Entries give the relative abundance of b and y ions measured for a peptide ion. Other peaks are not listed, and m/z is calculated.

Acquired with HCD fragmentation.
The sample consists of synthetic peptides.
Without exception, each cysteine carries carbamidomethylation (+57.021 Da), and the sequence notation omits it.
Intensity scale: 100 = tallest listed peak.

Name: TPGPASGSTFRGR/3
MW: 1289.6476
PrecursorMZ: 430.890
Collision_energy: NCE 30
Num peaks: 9
175.119 4 y1
199.108 7 b2
256.129 3 b3
390.709 3 y7++
434.225 14 y8++
469.744 24 y9++
518.270 46 y10++
546.781 100 y11++
595.307 13 y12++

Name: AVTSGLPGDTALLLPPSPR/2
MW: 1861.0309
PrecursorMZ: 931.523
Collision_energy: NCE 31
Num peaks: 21
171.113 6 b2
175.119 5 y1
272.160 4 b3
359.193 4 b4
416.214 6 b5
456.257 2 y4
529.298 6 b6
553.309 72 y5
666.393 11 y6
667.377 5 y13++
723.919 2 y14++
779.477 8 y7
892.561 7 y8
899.447 2 b10
963.599 3 y9
1064.646 10 y10
1083.568 2 b12
1179.673 2 y11
1236.695 4 y12
1333.747 100 y13
1503.853 3 y15

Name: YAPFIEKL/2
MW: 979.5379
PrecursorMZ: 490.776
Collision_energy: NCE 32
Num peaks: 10
132.102 12 y1
235.108 26 b2
260.197 27 y2
325.200 1 y5++
373.726 100 y6++
389.239 22 y3
502.324 32 y4
649.392 38 y5
746.445 45 y6
817.482 6 y7

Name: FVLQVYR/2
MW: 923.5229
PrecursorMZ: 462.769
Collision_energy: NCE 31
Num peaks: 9
175.119 10 y1
247.144 26 b2
338.182 8 y2
339.700 2 y5++
360.228 1 b3
437.251 20 y3
565.309 32 y4
678.393 100 y5
777.462 11 y6

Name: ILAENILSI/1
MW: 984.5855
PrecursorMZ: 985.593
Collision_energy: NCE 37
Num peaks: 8
132.102 3 y1
219.134 8 y2
227.175 100 b2
298.213 40 b3
427.255 21 b4
541.298 53 b5
654.382 14 b6
767.466 2 b7

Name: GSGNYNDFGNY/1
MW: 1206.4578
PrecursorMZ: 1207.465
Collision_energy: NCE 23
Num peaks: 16
296.124 3 y2
316.125 4 b4
353.146 4 y3
479.188 15 b5
500.214 12 y4
593.231 22 b6
615.241 10 y5
708.258 81 b7
729.284 57 y6
855.327 100 b8
892.347 32 y7
912.348 35 b9
1006.390 7 y8
1026.391 78 b10
1063.412 24 y9
1150.444 3 y10

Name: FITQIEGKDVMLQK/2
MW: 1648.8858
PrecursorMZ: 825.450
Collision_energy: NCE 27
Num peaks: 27
147.113 18 y1
261.160 25 b2
275.171 20 y2
362.207 8 b3
388.255 12 y3
490.266 22 b4
519.296 12 y4
580.821 4 y10++
603.350 16 b5
618.364 13 y5
631.826 3 b11++
644.850 19 y11++
695.374 100 y12++
732.393 11 b6
733.391 16 y6
751.916 11 y13++
752.397 15 b13++
918.508 34 y8
1032.536 15 b9
1047.550 58 y9
1131.604 9 b10
1160.634 31 y10
1262.645 11 b11
1288.693 5 y11
1375.729 13 b12
1389.741 15 y12
1503.788 4 b13

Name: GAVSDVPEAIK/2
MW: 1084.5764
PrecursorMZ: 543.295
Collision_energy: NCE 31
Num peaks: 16
129.066 9 b2
147.113 10 y1
228.134 26 b3
260.197 4 y2
315.166 9 b4
331.234 8 y3
429.732 1 y8++
430.193 6 b5
460.277 2 y4
479.266 4 y9++
529.262 3 b6
557.329 64 y5
656.398 27 y6
771.425 34 y7
858.457 100 y8
957.525 8 y9

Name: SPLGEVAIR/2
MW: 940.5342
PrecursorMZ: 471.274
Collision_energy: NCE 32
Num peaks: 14
175.119 10 y1
185.092 38 b2
288.203 3 y2
298.176 7 b3
355.198 3 b4
359.240 10 y3
427.758 31 y8++
458.309 22 y4
484.240 2 b5
587.351 12 y5
644.373 100 y6
757.457 48 y7
767.430 1 b8
854.509 2 y8